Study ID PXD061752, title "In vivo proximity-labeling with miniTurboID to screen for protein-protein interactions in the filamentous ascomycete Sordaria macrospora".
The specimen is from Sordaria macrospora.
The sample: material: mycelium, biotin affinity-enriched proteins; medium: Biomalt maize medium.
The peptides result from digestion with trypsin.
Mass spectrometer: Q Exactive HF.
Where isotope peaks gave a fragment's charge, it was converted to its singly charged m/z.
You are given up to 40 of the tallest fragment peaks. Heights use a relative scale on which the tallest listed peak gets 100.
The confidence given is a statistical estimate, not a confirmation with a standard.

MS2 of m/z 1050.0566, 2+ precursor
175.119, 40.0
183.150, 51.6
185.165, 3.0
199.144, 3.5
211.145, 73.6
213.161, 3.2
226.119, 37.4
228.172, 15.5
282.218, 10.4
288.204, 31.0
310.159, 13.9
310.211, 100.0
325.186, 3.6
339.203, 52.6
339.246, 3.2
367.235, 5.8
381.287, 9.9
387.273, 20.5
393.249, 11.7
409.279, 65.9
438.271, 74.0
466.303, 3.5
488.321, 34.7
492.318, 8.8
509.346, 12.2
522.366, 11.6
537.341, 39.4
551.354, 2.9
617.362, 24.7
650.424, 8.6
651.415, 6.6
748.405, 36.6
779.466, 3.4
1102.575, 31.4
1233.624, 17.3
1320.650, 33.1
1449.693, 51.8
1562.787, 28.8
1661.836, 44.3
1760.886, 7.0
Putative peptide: GAPLVVIESMK(bio)METVIR - 90%
Modified residues: biotinylation on K11
Molecular formula: C92H159N23O26S3
Calculated mass: 2098.0989 Da
Error: -0.1 ppm
Neutral mass: 2098.099 Da
Peaks accounted for:
* 175.119 = y1
* 183.150 = internal PL-28
* 185.165 = internal LV-28
* 199.144 = internal VV
* 211.145 = internal PL
* 213.161 = internal LV
* 226.119 = b3
* 288.204 = y2
* 310.211 = internal PLV
* 339.203 = b4
* 387.273 = y3
* 409.279 = internal PLVV
* 438.271 = b5
* 488.321 = y4
* 509.346 = a6
* 522.366 = internal PLVVI
* 537.341 = b6
* 617.362 = y5
* 650.424 = b7
* 748.405 = y6
* 779.466 = b8
* 1102.575 = y7
* 1233.624 = y8
* 1320.650 = y9
* 1449.693 = y10
* 1562.787 = y11
* 1661.836 = y12